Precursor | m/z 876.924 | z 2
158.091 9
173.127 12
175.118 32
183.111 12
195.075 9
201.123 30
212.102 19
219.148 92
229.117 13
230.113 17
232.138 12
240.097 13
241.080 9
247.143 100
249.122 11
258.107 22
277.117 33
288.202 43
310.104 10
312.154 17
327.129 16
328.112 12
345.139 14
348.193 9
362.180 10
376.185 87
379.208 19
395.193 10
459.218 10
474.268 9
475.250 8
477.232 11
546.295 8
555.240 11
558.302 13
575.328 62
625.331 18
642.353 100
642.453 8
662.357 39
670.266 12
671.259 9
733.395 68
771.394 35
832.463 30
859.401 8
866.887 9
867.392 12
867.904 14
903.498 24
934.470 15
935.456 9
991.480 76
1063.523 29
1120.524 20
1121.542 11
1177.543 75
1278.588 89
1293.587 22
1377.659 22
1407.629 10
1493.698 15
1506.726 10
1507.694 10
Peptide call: VFEVTGEGYEPAGEIR
Est. probability: 99%
Competing matches: none
Modified residues: none | Protein: Calcium-transporting ATPase (yloB, A0A0K2GI47) | Protein's organism: Nitrospira moscoviensis | Observed mass: 1751.833 Da | Stretches of unproven order: V1-F2, G8-Y9, P11-A12, G13-E14
Interpreted peaks: 175.118 [y1], 288.202 [y2], 474.268 [y4], 642.353 [y6], 771.394 [y7], 991.480 [y9], 1120.524 [y10], 1177.543 [y11], 1278.588 [y12], 1377.659 [y13], 247.143 [b2], 376.185 [b3], 475.250 [b4], 158.091 [y1-NH3], 625.331 [y6-NH3], 459.218 [y8-NH3^2], 219.148 [a2], 348.193 [a3], 173.127 [int VT-CO], 183.111 [int VT-H2O], 201.123 [int VT], 229.117 [int EV], 240.097 [int AGE-H2O], 249.122 [int FE-CO], 258.107 [int AGE], 277.117 [int FE], 345.139 [int TGEG], 477.232 [int FEVT]

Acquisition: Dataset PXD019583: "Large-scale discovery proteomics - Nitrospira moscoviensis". The specimen is from Nitrospira moscoviensis. Sample details: run type: fraction series; strain: M-1; genome: NZ_CP011801.1; material: cells; medium: NOB mineral salts medium with nitrite; setting: membrane bioreactor, steady state; extract: soluble protein fraction, high pH reversed-phase fractionated; fraction: high pH fraction 3. Digestion of the proteins employed trypsin. What were the spectra measured on? Q Exactive.